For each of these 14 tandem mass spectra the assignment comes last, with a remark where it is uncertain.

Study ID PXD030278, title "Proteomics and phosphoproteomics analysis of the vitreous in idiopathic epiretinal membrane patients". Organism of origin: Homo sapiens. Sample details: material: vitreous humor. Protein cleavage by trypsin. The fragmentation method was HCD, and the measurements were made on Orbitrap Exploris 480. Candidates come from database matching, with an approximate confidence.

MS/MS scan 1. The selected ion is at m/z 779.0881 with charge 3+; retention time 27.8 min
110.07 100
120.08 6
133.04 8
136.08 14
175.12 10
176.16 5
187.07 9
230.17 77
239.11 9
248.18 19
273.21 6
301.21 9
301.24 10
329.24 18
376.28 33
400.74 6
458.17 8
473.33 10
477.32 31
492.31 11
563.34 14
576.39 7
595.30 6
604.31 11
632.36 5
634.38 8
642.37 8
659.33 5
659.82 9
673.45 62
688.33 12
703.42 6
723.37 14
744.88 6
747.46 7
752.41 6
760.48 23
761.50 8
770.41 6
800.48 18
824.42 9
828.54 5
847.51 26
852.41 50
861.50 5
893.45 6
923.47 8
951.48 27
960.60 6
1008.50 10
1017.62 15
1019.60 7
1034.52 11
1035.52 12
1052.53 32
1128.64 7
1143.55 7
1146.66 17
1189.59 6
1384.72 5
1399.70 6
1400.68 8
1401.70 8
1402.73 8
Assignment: (tmt)-VYAC(cam)EVTHQ(deam)GLSSPVTK(tmt)
ID confidence: highly likely, 85%
Competing matches: none
Chemical formula: C97[13C]8H169N23[15N]2O32S | Theoretical neutral mass: 2334.2295 Da | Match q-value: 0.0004
What each peak is:
110.07 Imm-H
133.04 Imm-C(cam)
136.08 Imm-Y
187.07 internal Q(deam)G
230.17 whole tag
239.11 internal TH
301.24 a1+
329.24 b1+
376.28 y1+
477.32 y2+
492.31 b2+
563.34 b3+
576.39 y3+
595.30 b8++
642.37 y10++
659.82 b9++
673.45 y4+
688.33 b10++
723.37 b4+
744.88 b11++
760.48 y5+
824.42 a5+
847.51 y6+
852.41 b5+
951.48 b6+
960.60 y7+
1017.62 y8+
1034.52 b7-H2O+
1035.52 b7-H2O+ isotope
1052.53 b7+
1128.64 y9-H2O+
1146.66 y9+
1189.59 b8+

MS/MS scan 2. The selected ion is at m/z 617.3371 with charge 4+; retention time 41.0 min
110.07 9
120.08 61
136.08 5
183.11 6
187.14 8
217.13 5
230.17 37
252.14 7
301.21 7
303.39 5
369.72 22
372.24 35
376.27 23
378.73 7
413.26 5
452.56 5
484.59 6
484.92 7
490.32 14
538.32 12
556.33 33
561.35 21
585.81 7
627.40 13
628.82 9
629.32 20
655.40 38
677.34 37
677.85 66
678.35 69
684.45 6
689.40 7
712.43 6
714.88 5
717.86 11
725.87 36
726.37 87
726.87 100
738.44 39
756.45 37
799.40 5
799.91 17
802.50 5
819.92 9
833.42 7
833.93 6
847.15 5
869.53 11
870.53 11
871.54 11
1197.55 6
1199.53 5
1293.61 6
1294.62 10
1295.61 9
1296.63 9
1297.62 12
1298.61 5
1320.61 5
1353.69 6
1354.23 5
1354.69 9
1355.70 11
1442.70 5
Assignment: (tmt)-AAPSVTLFPPSSEELQANK(tmt), carrying a sodium ion in place of a proton (+21.982 Da) at an undetermined site
ID confidence: highly likely, 90%
Competing matches: none
What each peak is:
120.08 Imm-F
230.17 whole tag
301.21 b1+
372.24 b2+
376.27 y1+
490.32 y2+
538.32 b4-H2O+
556.33 b4+
561.35 y3+
627.40 a5+
628.82 y9++
655.40 b5+
677.34 y10++
725.87 y11++
738.44 b6-H2O+
756.45 b6+
799.40 y12++
802.50 y5+
869.53 b7+
870.53 b7+ isotope
1353.69 y10+
1354.69 y10+ isotope
1355.70 y10+ 2nd isotope

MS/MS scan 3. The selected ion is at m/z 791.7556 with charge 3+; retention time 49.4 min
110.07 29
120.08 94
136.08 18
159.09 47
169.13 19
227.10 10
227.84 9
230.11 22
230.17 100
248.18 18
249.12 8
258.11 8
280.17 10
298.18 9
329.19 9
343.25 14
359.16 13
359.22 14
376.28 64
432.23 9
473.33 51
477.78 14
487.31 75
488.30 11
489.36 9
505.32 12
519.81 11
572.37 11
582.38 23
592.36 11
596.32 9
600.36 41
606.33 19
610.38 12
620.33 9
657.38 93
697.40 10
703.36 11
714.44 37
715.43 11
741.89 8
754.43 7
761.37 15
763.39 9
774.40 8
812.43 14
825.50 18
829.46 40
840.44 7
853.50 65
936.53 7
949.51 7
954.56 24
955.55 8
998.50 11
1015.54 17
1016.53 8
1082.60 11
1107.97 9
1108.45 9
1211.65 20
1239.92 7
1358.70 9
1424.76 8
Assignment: (tmt)-EQLGPVTQEFWDNLE(-h2o)K(tmt)
ID confidence: highly likely, 85%
Competing matches: none
Chemical formula: C103[13C]8H167N23[15N]2O32 | Theoretical neutral mass: 2372.2418 Da | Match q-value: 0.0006
What each peak is:
120.08 Imm-F
159.09 Imm-W
230.11 internal TQ
230.17 whole tag
258.11 internal QE
280.17 internal PVT-H2O
298.18 internal PVT
359.16 internal TQE
359.22 b1+
376.28 y1+
487.31 y2+
572.37 a3+
582.38 y3-H2O+
600.36 b3+
657.38 b4+
697.40 y4-NH3+
714.44 y4+
754.43 b5+
812.43 y5-NH3+
829.46 y5+
853.50 b6+
936.53 b7-H2O+
954.56 b7+
998.50 y6-NH3+
1015.54 y6+
1082.60 b8+
1211.65 b9+
1358.70 b10+

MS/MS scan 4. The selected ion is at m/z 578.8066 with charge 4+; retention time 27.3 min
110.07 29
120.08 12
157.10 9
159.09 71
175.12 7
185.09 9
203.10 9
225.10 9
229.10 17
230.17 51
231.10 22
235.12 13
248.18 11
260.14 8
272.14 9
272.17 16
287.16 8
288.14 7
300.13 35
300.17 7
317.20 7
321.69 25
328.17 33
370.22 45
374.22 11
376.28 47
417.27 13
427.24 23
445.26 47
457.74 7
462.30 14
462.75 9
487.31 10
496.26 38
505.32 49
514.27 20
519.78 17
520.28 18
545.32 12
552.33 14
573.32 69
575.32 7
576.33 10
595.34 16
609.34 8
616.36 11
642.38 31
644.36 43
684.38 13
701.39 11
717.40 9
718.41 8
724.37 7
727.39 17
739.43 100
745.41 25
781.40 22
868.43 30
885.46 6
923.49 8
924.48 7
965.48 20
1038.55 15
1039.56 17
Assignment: (tmt)-SGAQATWTELPW(ox)PHEK(tmt)
ID confidence: about even, 60%
Competing matches: (tmt)-SGAQATWTELP(ox)WPHEK(tmt) - less likely, 15%
The fragments leave the site open.
What each peak is (top candidate):
110.07 Imm-H
159.09 Imm-W
203.10 internal TE-CO
230.17 whole tag
231.10 internal TE
235.12 internal PH
260.14 internal TW-CO
272.14 internal PW(ox)-CO
288.14 internal TW
300.13 internal PW(ox)
317.20 b1+
321.69 y3++
370.22 y4++
374.22 b2+
376.28 y1+
417.27 a3+
445.26 b3+
487.31 y2-H2O+
505.32 y2+
519.78 y6++
520.28 y6++ isotope
545.32 a4+
573.32 b4+
576.33 y7++
616.36 a5+
642.38 y3+
644.36 b5+
727.39 b6-H2O+
739.43 y4+
745.41 b6+
923.49 y5-H2O+
924.48 y5-NH3+
1038.55 y6+
1039.56 y6+ isotope

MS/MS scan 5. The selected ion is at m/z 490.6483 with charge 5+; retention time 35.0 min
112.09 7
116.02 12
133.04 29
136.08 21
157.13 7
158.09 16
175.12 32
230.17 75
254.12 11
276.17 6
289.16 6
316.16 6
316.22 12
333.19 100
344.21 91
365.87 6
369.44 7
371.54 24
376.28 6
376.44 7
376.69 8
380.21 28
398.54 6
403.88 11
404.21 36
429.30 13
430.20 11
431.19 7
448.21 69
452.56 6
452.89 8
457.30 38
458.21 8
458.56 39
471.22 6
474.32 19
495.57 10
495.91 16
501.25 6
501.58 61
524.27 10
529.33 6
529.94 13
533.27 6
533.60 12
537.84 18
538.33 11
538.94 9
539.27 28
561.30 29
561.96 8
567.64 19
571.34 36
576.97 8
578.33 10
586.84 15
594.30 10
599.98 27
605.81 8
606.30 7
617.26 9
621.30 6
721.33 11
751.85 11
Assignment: (tmt)-NLNEK(tmt)DYELLC(cam)LDGTR plus a calcium ion in place of two protons (+37.947 Da), site not determined
ID confidence: highly likely, 90%
Competing matches: none
What each peak is:
112.09 Imm-R-NH3
133.04 Imm-C(cam)
136.08 Imm-Y
158.09 y1-NH3+
175.12 y1+
230.17 whole tag
276.17 y2+
316.16 y3-NH3+
316.22 a1+
333.19 y3+
344.21 b1+
429.30 a2+
430.20 y4-H2O+
431.19 y4-NH3+
448.21 y4+
457.30 b2+
529.33 b5++
561.30 y5+
571.34 b3+
605.81 b6++
721.33 y6+

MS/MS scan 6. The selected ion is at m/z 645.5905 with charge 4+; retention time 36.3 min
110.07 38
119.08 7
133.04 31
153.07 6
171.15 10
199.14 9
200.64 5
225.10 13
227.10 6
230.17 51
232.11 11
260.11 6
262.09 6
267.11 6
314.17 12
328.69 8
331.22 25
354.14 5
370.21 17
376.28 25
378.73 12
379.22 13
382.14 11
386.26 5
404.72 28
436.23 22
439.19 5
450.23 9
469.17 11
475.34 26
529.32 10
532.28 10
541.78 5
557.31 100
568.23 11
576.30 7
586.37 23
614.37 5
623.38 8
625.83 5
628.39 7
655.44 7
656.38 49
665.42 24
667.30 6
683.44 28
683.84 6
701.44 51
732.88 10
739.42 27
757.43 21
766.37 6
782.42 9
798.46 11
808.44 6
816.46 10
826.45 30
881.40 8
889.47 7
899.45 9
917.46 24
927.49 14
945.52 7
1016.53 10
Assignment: (tmt)-TPEVTC(cam)VVVDVS(-h2o)HEDPEVK(tmt)
ID confidence: more likely than not, 70%
Competing matches: (tmt)-TPEVTC(cam)VVVDVSHE(-h2o)DPEVK(tmt) - less likely, 10%; (tmt)-TPEVTC(cam)VVVDVSHED(-h2o)PEVK(tmt) - less likely, 5%
The fragments leave the site open.
What each peak is (top candidate):
110.07 Imm-H
133.04 Imm-C(cam)
171.15 internal VV-CO
199.14 internal VV
227.10 internal PE
230.17 whole tag
232.11 internal C(cam)V-CO
260.11 internal C(cam)V
262.09 internal TC(cam)
267.11 internal HE
314.17 internal VVD
331.22 b1+
376.28 y1+
382.14 internal HED
475.34 y2+
529.32 a3+
541.78 y7++
557.31 b3+
576.30 y8++
586.37 y3-H2O+
625.83 y9++
628.39 a4+
656.38 b4+
701.44 y4+
732.88 y11++
739.42 b5-H2O+
757.43 b5+
782.42 y12++
798.46 y5-H2O+
816.46 y5+
889.47 a6+
899.45 b6-H2O+
917.46 b6+
927.49 y6-H2O+
945.52 y6+
1016.53 b7+

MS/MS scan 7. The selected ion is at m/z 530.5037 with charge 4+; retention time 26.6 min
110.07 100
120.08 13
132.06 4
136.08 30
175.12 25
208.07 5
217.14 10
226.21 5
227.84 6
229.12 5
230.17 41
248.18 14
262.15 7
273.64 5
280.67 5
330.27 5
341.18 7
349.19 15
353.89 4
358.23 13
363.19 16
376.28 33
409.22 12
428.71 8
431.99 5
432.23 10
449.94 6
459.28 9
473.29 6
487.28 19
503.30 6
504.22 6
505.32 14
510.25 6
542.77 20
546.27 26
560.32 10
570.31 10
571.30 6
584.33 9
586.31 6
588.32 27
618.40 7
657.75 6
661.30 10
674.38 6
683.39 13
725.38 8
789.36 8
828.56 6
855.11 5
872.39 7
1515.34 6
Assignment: (tmt)-QQ(deam)THMLDVM(ox)QDHFSR
ID confidence: highly likely, 95%
Competing matches: none
Chemical formula: C86[13C]4H140N25[15N]O29S2 | Theoretical neutral mass: 2117.9825 Da | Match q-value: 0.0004
What each peak is:
110.07 Imm-H
120.08 Imm-F
175.12 y1+
230.17 whole tag
262.15 y2+
273.64 y4++
358.23 b1+
363.19 b4++
409.22 y3+
428.71 b5++
459.28 a2+
487.28 b2+
542.77 b7++
546.27 y4+
560.32 a3+
570.31 b3-H2O+
571.30 b3-NH3+
588.32 b3+
661.30 y5+
725.38 b4+
789.36 y6+
872.39 y14-H2O++

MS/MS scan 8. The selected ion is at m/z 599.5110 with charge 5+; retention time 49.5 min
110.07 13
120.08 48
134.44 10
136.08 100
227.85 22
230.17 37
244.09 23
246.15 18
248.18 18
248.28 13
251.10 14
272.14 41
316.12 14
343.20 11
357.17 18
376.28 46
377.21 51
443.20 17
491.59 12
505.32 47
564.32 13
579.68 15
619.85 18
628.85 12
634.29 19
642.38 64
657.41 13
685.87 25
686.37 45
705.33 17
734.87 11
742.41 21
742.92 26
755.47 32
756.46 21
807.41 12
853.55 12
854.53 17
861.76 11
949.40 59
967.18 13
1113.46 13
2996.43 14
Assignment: (tmt)-M(ox)PC(cam)AEDYLSVVLNQ(deam)LC(cam)VLHEK(tmt)
ID confidence: highly likely, 85%
Competing matches: (tmt)-M(ox)PC(cam)AEDYLSVVLN(deam)QLC(cam)VLHEK(tmt) - less likely, 15%
The fragments leave the site open.
Chemical formula: C125[13C]8H215N29[15N]2O40S3 | Theoretical neutral mass: 2992.5114 Da | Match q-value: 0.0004
What each peak is (top candidate):
110.07 Imm-H
136.08 Imm-Y
230.17 whole tag
244.09 internal NQ(deam)
316.12 internal AED
376.28 y1+
377.21 b1+
505.32 y2+
564.32 y7++
619.85 y8-H2O++
628.85 y8++
634.29 b3+
642.38 y3+
685.87 y9++
705.33 b4+
742.41 y10++
742.92 y10++ isotope
755.47 y4+
854.53 y5+
949.40 b6+

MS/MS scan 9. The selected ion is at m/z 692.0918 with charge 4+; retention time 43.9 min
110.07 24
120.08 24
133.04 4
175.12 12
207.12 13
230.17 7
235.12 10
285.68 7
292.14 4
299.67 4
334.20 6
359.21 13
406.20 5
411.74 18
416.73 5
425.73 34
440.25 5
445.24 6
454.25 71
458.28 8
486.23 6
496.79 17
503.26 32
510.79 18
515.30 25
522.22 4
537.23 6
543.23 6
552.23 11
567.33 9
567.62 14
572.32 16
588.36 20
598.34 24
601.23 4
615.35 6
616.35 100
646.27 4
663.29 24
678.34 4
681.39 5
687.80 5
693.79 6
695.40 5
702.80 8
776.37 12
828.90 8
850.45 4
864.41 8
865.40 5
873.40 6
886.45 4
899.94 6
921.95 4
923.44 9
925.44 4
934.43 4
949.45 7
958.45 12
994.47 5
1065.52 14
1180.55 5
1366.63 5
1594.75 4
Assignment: (tmt)-EVGTPHGIILDSVDAAFIC(cam)PGSSR with a calcium ion in place of two protons (+37.947 Da); the site is not settled
ID confidence: highly likely, 90%
Competing matches: none
What each peak is:
110.07 Imm-H
120.08 Imm-F
133.04 Imm-C(cam)
175.12 y1+
207.12 internal PH-CO
230.17 whole tag
235.12 internal PH
292.14 internal PHG
359.21 b1+
406.20 y4+
416.73 b6-H2O++
425.73 b6++
445.24 b7-H2O++
454.25 b7++
458.28 b2+
486.23 y5-NH3+
503.26 y5+
510.79 b8++
515.30 b3+
567.33 b9++
588.36 a4+
598.34 b4-H2O+
616.35 b4+
663.29 y6+
695.40 b5-H2O+
776.37 y7+
850.45 b6+
873.40 y16++
886.45 b15++
921.95 b16++
923.44 y8+
949.45 y18-H2O++
958.45 y18++
994.47 y9+
1065.52 y10+
1180.55 y11+
1366.63 y13+

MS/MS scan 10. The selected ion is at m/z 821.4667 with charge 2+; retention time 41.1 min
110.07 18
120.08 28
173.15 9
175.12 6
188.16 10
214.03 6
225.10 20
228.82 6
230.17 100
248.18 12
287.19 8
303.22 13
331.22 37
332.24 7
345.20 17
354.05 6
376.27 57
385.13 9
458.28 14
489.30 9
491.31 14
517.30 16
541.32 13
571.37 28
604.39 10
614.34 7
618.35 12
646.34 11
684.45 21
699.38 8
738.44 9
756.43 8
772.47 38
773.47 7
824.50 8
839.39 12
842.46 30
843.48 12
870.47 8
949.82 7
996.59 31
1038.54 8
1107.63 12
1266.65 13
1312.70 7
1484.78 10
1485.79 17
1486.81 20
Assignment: (tmt)-TWEE(-h2o)IPALDK(tmt)
ID confidence: highly likely, 85%
Competing matches: none
Chemical formula: C71[13C]8H122N14[15N]2O21 | Theoretical neutral mass: 1640.9180 Da | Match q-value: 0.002
What each peak is:
230.17 whole tag
303.22 a1+
331.22 b1+
376.27 y1+
489.30 a2+
517.30 b2+
604.39 y3+
618.35 a3+
646.34 b3+
772.47 y5+
996.59 y7+
1038.54 b7+
1107.63 y8-H2O+
1266.65 b9+

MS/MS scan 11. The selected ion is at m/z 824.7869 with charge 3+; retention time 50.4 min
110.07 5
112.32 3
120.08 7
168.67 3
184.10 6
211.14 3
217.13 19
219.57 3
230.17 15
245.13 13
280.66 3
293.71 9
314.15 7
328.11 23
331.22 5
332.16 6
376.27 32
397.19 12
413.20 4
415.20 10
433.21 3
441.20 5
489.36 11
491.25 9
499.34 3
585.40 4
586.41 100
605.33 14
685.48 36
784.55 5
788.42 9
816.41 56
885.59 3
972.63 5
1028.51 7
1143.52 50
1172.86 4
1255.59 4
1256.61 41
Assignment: (tmt)-TC(cam)PK(succ)PDDLPFSTVVPLK(tmt)
ID confidence: highly likely, 90%
Competing matches: none
Chemical formula: C107[13C]8H184N22[15N]2O33S | Theoretical neutral mass: 2471.3387 Da | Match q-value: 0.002
What each peak is:
120.08 Imm-F
211.14 internal LP
217.13 internal PF-CO
230.17 whole tag
245.13 internal PF
293.71 y3++
314.15 internal PFS-H2O
328.11 internal PDD
331.22 b1+
332.16 internal PFS
376.27 y1+
441.20 internal K(succ)PD
489.36 y2+
491.25 b2+
586.41 y3+
685.48 y4+
784.55 y5+
788.42 a4+
816.41 b4+
885.59 y6+
972.63 y7+
1143.52 b7+
1256.61 b8+

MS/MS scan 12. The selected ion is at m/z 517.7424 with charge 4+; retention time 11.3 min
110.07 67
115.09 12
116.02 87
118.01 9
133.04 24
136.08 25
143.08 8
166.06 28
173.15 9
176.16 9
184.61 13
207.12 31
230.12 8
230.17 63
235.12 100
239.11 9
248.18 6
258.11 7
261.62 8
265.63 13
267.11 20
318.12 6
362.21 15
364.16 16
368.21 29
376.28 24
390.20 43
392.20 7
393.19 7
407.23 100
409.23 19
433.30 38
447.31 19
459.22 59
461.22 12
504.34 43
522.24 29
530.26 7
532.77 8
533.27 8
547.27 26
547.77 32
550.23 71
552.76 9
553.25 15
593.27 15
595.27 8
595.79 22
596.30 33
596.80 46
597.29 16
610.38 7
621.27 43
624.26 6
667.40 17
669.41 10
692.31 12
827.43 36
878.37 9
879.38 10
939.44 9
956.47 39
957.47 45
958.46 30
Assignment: unknown

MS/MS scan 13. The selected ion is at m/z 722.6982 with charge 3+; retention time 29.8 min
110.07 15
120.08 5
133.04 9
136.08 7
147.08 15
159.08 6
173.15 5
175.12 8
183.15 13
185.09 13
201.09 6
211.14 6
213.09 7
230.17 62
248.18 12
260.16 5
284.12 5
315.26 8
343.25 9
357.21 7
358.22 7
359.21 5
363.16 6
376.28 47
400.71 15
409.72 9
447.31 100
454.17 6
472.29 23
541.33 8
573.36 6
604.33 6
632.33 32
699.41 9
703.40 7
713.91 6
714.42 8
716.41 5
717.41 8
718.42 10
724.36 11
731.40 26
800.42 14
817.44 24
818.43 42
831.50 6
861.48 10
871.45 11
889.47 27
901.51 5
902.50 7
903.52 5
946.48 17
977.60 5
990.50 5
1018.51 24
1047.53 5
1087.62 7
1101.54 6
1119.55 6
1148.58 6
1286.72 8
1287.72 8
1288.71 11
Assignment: (tmt)-IEC(cam)VSAETTED(-h2o)C(cam)IAK(tmt)
ID confidence: highly likely, 85%
Competing matches: none
Chemical formula: C85[13C]8H154N20[15N]2O32S2 | Theoretical neutral mass: 2165.0750 Da | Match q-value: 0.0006
What each peak is:
133.04 Imm-C(cam)
159.08 internal SA
201.09 internal AE
230.17 whole tag
315.26 a1+
343.25 b1+
376.28 y1+
400.71 y5-NH3++
447.31 y2+
472.29 b2+
604.33 a3+
632.33 b3+
703.40 y4-NH3+
731.40 b4+
800.42 b5-H2O+
817.44 y5+
818.43 b5+
871.45 b6-H2O+
889.47 b6+
946.48 y6+
1018.51 b7+
1047.53 y7+
1101.54 b8-H2O+
1119.55 b8+
1148.58 y8+

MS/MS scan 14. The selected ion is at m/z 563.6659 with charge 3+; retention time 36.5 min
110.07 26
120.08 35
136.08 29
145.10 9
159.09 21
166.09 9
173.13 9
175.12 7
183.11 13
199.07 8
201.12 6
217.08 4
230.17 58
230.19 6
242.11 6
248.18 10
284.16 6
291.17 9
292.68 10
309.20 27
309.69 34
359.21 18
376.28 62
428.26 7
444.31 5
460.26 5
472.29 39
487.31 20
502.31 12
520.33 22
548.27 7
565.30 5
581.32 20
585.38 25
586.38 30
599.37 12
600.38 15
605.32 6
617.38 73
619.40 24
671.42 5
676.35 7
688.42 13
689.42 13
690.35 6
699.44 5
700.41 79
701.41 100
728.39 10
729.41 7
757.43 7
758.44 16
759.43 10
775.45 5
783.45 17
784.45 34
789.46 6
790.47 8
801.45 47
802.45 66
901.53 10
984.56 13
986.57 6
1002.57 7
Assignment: (tmt)-ELLDTVTAP(ox)QK(tmt)
ID confidence: more likely than not, 70%
Competing matches: none
What each peak is:
230.17 whole tag
309.20 y3++
359.21 b1+
376.28 y1+
444.31 a2+
472.29 b2+
487.31 y2-NH3+
585.38 b3+
599.37 y3-H2O+
617.38 y3+
688.42 y4+
700.41 b4+
783.45 b5-H2O+
789.46 y5+
801.45 b5+